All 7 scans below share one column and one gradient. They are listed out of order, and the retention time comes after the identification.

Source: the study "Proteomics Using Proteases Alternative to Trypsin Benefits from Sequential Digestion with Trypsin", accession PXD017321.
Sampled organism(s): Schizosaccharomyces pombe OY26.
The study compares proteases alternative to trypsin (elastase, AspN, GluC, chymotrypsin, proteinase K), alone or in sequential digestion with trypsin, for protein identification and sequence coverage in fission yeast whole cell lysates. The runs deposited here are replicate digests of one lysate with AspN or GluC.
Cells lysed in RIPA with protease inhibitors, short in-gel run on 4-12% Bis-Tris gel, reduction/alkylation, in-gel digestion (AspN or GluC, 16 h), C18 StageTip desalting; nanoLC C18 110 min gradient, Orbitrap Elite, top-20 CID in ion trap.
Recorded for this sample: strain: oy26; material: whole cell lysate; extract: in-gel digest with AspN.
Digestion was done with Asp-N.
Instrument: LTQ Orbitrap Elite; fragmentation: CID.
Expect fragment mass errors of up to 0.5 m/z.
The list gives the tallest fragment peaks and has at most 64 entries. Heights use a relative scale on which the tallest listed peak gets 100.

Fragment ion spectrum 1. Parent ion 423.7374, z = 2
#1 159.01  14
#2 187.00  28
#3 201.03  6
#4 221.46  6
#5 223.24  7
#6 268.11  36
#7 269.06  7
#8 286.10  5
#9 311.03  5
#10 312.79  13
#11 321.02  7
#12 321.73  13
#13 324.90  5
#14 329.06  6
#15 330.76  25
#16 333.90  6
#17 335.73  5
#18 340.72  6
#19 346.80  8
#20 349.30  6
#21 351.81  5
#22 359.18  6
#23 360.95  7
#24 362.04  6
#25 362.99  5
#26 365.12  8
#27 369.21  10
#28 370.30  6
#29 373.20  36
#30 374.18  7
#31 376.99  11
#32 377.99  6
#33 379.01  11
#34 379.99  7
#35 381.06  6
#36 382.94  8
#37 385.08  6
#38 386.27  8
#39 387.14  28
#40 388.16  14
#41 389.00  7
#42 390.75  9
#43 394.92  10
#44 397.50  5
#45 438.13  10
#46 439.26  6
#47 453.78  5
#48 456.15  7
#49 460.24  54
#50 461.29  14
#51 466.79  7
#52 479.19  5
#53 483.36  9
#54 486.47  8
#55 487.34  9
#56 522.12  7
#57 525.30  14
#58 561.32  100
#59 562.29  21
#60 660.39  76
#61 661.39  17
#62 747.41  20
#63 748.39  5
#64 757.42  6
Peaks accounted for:
373.20 y3 +PTR
460.24 y4 +S
561.32 y5 +T
660.39 y6 +V
330.76 y6++
747.41 y7 +S
187.00 b2 +VS
286.10 b3 +V
387.14 b4 +T
268.11 b3-H2O
369.21 b4-H2O
456.15 b5-H2O
159.01 a2
359.18 a4
461.29 y4 M+1
562.29 y5 M+1
661.39 y6 M+1
748.39 y7 M+1
Ranking:
* VSVTSPTR (prob. 0.99)
RT (min): 41.0

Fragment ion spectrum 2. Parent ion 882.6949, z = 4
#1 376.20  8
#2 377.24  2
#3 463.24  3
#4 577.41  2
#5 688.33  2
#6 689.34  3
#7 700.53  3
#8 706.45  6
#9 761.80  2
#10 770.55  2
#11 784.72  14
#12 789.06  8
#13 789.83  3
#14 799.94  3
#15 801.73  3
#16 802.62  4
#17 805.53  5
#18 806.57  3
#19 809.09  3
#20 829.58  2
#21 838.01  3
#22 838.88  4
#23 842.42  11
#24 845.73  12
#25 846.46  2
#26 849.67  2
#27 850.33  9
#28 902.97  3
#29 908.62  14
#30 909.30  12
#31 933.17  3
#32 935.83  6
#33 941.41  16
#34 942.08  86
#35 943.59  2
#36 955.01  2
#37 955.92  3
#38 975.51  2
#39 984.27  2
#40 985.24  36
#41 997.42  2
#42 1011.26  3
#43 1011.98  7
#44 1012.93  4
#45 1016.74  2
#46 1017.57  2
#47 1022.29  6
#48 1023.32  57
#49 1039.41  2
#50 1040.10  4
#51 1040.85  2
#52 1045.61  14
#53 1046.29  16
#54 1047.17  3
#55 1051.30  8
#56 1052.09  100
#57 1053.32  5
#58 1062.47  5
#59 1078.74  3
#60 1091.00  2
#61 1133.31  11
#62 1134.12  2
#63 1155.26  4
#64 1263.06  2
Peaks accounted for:
376.20 y3 +PFL
463.24 y4 +S
577.41 y5 +N
706.45 y6 +E
805.53 y7 +V
1022.29 y18++
849.67 b7
955.01 b15++
1155.26 b19++
842.42 b21+++ +SK
908.62 b23+++ +QA
1133.31 b29+++
377.24 y3 M+1
806.57 y7 M+1
Ranking:
* DYITKMPEHQKNIYFITGESKQAVENSPFL (prob. 0.99)
RT (min): 88.0

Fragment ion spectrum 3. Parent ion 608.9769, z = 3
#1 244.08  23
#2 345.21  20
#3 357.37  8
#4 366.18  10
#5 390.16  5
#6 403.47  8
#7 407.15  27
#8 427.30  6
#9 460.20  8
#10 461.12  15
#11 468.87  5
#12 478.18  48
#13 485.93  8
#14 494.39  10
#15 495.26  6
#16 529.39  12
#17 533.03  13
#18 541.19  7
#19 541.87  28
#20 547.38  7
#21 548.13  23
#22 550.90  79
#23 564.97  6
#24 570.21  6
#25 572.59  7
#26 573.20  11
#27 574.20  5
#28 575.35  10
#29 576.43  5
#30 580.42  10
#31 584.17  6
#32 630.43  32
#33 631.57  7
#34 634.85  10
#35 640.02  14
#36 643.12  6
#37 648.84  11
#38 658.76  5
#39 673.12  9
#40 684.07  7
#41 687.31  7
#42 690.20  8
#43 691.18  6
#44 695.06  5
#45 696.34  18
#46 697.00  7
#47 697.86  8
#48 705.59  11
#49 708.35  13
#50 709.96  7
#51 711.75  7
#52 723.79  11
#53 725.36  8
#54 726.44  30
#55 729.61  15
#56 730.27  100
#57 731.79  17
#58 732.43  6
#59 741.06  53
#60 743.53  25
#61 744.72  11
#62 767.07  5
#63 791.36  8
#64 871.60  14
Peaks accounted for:
244.08 y2 +PK
345.21 y3 +T
529.39 y5 +LA
630.43 y6 +T
743.53 y7 +L
871.60 y8 +Q
729.61 y13++
726.44 b6
648.84 b11++
705.59 b12++ +L
741.06 b13++ +A
708.35 b6-H2O
640.02 b11-H2O++
696.34 b12-H2O++
478.18 b8++ or b4-H2O
631.57 y6 M+1
744.72 y7 M+1
Ranking:
* EHTQETPMQLTLATPK (prob. 0.99)
RT (min): 70.0

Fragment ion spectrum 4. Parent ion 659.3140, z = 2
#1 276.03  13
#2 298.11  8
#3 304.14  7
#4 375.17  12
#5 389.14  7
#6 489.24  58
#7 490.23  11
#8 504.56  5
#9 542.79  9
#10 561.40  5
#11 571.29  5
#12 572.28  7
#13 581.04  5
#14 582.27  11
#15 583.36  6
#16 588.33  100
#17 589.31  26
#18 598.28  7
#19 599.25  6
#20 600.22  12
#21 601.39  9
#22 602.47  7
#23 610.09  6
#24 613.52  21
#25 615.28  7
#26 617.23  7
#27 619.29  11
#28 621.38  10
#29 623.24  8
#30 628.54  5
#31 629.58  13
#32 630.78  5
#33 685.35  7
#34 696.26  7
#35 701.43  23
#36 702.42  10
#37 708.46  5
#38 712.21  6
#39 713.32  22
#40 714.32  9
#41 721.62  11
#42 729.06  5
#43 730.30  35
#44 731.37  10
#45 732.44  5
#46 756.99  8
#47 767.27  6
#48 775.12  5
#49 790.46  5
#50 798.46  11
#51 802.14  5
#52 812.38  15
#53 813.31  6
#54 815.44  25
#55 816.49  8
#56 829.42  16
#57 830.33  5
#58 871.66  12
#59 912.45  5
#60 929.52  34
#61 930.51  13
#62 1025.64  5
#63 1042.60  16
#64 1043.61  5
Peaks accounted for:
304.14 y2 +ER
375.17 y3 +A
489.24 y4 +N
588.33 y5 +V
701.43 y6 +I
815.44 y7 +N
929.52 y8 +N
1042.60 y9 +L
276.03 b2 +DC[Carbamidomethyl]
389.14 b3 +L
617.23 b5 +NN
730.30 b6 +I
829.42 b7 +V
571.29 y5-NH3
798.46 y7-NH3
912.45 y8-NH3
1025.64 y9-NH3
600.22 b5-NH3
713.32 b6-NH3
812.38 b7-NH3
490.23 y4 M+1
589.31 y5 M+1
702.42 y6 M+1
714.32 b6-NH3 M+1
731.37 b6 M+1
813.31 b7-NH3 M+1
816.49 y7 M+1
830.33 b7 M+1
930.51 y8 M+1
1043.61 y9 M+1
Ranking:
* DC[Carbamidomethyl]LNNIVNAER (prob. 0.99)
RT (min): 70.0

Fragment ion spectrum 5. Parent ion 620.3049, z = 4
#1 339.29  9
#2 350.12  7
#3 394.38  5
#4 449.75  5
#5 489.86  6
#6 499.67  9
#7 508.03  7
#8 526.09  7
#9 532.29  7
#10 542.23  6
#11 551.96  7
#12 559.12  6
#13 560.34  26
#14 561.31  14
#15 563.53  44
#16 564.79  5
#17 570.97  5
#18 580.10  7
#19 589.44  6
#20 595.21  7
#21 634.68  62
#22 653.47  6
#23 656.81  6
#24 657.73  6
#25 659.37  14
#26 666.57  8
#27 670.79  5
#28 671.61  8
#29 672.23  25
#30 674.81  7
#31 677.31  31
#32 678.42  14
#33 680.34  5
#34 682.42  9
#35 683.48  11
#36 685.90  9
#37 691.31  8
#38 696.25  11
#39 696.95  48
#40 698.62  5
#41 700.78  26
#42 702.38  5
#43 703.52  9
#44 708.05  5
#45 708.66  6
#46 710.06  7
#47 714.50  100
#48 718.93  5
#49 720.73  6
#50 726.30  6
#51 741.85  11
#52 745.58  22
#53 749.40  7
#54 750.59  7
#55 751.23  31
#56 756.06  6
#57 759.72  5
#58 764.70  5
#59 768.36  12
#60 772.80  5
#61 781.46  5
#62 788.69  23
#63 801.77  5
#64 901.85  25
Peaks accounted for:
788.69 y13++
634.68 y16+++ +VPE
560.34 b4-H2O
339.29 y5++ or b5++
659.37 b5-H2O or y5-H2O
677.31 y5 or b5
901.85 y15++ or b15++
Ranking:
* EVYWVPEDRIAPFAQPWHTH (prob. 0.99)
RT (min): 93.3

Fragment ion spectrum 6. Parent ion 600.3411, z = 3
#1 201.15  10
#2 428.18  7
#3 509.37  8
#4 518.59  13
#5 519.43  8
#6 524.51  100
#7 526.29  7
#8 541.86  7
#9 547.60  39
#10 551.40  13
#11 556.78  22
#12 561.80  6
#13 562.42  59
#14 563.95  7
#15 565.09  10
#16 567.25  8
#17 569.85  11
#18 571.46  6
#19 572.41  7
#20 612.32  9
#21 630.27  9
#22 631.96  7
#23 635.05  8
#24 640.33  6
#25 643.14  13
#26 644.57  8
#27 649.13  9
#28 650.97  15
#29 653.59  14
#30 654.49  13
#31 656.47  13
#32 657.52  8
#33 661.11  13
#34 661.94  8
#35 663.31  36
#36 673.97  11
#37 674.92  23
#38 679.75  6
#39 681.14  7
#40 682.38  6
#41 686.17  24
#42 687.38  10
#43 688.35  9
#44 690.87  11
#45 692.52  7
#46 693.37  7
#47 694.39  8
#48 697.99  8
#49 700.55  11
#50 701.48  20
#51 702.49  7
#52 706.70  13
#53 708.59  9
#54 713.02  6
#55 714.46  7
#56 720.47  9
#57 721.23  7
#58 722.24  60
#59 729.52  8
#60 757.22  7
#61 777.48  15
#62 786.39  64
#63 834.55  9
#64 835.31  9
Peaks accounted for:
547.60 y5
644.57 y6 +P
701.48 y7 +G
650.97 y13++
722.24 y15++ +AA
786.39 y16++ +K
524.51 y16+++
562.42 y17+++ +I
428.18 b4
612.32 b6 +AI
692.52 b14++
834.55 b17++ +KGV
201.15 a2
702.49 y7 M+1
Ranking:
* DIKAAIKAASEGPMKGVL (prob. 0.99)
RT (min): 85.4

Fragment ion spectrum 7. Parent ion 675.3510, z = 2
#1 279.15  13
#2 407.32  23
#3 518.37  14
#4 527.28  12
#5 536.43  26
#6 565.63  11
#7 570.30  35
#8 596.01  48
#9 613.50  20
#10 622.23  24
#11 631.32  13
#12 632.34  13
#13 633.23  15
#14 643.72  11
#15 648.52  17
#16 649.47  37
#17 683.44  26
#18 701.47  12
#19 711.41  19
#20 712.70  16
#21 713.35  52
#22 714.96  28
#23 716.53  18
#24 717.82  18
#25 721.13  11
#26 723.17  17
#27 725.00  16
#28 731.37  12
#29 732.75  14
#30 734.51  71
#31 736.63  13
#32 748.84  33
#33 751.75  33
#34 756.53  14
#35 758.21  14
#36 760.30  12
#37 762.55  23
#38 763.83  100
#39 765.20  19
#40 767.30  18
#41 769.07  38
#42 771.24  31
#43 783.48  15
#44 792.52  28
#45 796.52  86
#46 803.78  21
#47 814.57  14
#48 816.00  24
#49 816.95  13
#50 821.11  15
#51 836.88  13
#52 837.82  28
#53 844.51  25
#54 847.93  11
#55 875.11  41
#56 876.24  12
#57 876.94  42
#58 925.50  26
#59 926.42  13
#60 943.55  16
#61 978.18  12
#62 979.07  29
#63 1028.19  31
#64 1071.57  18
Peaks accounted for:
279.15 y2 +FL
407.32 y3 +K
536.43 y4 +E
649.47 y5 +L
762.55 y6 +I
701.47 b6
814.57 b7 +L
943.55 b8 +E
1071.57 b9 +K
518.37 y4-H2O
570.30 b5-H2O
683.44 b6-H2O
796.52 b7-H2O
925.50 b8-H2O
Ranking:
* EESNQILEKFL (prob. 0.99)
RT (min): 97.4